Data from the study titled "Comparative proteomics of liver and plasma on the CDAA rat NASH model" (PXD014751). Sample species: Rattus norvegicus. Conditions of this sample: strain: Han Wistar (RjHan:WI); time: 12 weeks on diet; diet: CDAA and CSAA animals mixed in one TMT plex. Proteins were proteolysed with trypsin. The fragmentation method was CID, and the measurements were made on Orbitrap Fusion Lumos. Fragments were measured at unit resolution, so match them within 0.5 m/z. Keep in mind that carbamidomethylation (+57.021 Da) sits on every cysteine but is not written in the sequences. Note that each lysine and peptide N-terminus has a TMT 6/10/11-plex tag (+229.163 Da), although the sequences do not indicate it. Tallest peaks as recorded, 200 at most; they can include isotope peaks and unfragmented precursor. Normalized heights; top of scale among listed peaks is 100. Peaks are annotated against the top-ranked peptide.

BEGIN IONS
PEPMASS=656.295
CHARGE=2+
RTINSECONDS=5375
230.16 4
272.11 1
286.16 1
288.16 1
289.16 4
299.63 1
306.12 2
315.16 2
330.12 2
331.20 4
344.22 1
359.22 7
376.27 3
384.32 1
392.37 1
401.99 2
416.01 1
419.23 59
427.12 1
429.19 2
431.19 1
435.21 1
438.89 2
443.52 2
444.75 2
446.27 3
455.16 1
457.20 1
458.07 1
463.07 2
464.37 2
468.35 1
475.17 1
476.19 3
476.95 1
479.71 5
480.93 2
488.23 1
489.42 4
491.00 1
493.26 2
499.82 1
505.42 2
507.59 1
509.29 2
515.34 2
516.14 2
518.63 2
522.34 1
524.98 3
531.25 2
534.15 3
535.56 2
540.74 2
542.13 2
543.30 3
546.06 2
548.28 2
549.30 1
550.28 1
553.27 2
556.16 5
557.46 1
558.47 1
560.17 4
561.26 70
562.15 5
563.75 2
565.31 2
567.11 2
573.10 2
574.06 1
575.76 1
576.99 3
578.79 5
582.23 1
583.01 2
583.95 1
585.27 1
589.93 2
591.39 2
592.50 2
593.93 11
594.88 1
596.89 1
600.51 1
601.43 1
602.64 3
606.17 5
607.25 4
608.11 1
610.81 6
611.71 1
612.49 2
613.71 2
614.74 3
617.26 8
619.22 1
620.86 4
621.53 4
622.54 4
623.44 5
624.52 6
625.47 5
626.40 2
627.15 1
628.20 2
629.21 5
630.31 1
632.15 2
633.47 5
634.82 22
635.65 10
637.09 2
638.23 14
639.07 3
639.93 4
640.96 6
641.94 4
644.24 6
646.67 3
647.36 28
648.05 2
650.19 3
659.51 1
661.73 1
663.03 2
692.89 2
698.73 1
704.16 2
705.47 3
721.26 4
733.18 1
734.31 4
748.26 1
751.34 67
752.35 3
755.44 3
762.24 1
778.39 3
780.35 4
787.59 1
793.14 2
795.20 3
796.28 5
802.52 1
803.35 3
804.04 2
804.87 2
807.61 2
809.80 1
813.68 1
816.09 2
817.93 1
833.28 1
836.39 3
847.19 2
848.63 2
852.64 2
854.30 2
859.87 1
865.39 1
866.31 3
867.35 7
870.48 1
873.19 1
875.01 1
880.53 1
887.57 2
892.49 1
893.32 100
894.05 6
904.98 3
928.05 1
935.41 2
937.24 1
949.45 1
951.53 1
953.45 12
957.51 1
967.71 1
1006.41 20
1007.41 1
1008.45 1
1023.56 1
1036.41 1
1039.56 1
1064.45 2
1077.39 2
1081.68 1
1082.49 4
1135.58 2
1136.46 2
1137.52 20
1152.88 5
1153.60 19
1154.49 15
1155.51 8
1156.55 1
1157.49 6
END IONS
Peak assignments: 306.12: y2 +MR, 419.23: y3 +I, 751.34: y6 +CGD, 866.31: y7 +D, 953.45: y8 +S, 359.22: b1 +E, 446.27: b2 +S, 561.26: b3 +D, 721.26: b4 +C, 778.39: b5 +G, 893.32: b6 +D, 1006.41: b7 +I, 1137.52: b8 +M, 289.16: y2-NH3, 734.31: y6-NH3, 935.41: y8-H2O, 543.30: b3-H2O, 331.20: a1, 647.36: prec-H2O^2, 562.15: b3+i, 752.35: y6+i, 1007.41: b7+i
Rank 1: ESDCGDIMR (confidence 0.99)
Share of listed intensity explained: 47%
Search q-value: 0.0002
Source protein: Spermidine/spermine N1-acetyltransferase family member 2 (Sat2, A0A0G2K1J8)
Location: 95-103
Observed mass: 1310.575 Da
Order not fixed by the main ion series: none